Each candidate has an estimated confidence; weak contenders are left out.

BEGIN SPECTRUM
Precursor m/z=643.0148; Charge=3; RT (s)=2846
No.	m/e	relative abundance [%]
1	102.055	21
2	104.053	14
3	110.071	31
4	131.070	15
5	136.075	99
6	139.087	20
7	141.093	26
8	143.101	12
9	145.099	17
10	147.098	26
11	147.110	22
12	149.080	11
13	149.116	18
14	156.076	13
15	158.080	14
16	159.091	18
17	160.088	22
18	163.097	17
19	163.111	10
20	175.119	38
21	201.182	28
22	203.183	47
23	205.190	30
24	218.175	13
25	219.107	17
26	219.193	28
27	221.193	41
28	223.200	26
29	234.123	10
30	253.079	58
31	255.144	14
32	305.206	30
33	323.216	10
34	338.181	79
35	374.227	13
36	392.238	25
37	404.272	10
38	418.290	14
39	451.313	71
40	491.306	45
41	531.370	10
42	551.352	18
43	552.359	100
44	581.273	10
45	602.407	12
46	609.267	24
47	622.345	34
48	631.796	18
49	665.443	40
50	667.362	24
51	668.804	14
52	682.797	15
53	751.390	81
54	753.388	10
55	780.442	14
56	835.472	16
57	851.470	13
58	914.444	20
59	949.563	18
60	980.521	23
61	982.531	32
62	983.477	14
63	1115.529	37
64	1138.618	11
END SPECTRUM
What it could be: {"(+304.21)-SVMEYSNFLTK(+304.21)": "firm"}
Modifications: an iTRAQ 8-plex tag on the N-terminus and an iTRAQ 8-plex tag on K11 | Molecular formula: C73[13C]14H139N19[15N]2O25S | Monoisotopic mass: 1926.0382 Da | Mass error: -8.1 ppm | Protein: glutamate carboxypeptidase II (C7M84_003149, A0A423TNU3) | Precursor neutral mass: 1926.023 Da | Order taken from the database: S6-N7
Assignments:
  102.06 immonium E
  104.05 immonium M
  136.08 immonium Y
  305.21 whole tag
  392.24 b1
  451.31 y1
  491.31 b2
  552.36 y2
  622.35 b3
  665.44 y3
  751.39 b4
  914.44 b5
  983.48 b6-H2O
  1115.53 b7

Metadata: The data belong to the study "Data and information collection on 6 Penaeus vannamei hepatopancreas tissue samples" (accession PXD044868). Species: Penaeus vannamei. Sample details: material: hepatopancreas; treatment: white spot syndrome virus infection; time: 12 h post infection. Digestion: trypsin. The mass spectrometer was Q Exactive HF.